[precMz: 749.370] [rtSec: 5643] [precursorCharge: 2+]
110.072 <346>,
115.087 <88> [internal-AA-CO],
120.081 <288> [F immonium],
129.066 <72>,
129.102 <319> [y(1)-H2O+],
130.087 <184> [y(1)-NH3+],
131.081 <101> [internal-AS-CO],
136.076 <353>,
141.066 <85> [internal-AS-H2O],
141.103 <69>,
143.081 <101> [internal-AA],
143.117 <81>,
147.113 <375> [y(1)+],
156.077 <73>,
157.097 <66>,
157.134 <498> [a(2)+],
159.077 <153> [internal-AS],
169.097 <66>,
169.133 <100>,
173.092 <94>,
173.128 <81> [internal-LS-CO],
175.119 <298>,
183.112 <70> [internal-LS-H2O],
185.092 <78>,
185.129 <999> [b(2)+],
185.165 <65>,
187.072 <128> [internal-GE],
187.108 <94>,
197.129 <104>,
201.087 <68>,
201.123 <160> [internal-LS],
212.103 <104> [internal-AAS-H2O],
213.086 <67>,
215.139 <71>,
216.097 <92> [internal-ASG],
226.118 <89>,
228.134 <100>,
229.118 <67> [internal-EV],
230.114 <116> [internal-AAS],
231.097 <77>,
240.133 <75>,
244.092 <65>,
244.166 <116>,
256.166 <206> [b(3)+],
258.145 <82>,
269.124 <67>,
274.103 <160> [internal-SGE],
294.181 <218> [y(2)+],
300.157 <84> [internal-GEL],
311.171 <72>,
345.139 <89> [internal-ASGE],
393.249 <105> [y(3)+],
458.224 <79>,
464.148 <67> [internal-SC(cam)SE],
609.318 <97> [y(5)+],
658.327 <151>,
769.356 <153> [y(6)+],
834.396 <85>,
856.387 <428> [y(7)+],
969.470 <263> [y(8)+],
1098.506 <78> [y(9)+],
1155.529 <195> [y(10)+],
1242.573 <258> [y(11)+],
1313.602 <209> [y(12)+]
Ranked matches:
1. LAASGELSC(cam)SEVFK: near certain
Molecular formula: C64H104N16O23S
Intensity explained: 67%
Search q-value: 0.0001
Protein match: EF-hand domain-containing protein (efhd-1, Q9U2A6)
Species: Caenorhabditis elegans

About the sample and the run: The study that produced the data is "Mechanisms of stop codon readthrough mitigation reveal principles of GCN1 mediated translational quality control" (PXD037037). Organisms in this study: Caenorhabditis elegans and Homo sapiens. The digest was prepared with trypsin. For these measurements the instrument was Q Exactive HF and fragmentation was done by HCD.